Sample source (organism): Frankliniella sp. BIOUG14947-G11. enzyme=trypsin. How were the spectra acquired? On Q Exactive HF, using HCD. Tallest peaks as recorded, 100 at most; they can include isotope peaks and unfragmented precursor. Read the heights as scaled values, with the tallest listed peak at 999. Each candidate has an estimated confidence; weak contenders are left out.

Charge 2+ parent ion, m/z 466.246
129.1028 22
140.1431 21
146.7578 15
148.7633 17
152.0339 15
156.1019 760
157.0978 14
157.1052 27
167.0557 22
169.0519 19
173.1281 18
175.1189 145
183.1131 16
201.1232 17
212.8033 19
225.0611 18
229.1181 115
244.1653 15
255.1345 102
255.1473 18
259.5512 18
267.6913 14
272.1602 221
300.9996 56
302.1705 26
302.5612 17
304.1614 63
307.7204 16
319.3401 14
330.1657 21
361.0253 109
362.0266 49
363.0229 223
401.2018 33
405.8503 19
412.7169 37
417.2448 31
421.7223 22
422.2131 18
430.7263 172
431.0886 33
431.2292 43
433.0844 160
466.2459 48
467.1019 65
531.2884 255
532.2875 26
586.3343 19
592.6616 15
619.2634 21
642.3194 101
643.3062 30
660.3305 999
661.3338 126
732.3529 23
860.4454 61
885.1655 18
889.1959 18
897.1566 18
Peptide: AK(+72.02)ENLER, 0.90
PTMs: lactylation on K2
Molecular formula: C38H66N12O15
Theoretical neutral mass: 930.4771 Da
Intensity explained: 55%
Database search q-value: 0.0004
Peak assignments: y1 175.1189, a2 244.1653, b2-NH3 255.1345, b2 272.1602, int(K(+72.02)E-CO) 302.1705, y2 304.1614, int(K(+72.02)E) 330.1657, b3 401.2018, y3 417.2448, y6-H2O(2+) 421.7223, y6-NH3(2+) 422.2131, y6(2+) 430.7263, y6(2+) M+1 431.2292, precursor(2+) 466.2459, y4 531.2884, y4 M+1 532.2875, y5-H2O 642.3194, y5-NH3 643.3062, y5 660.3305, y5 M+1 661.3338, y6 860.4454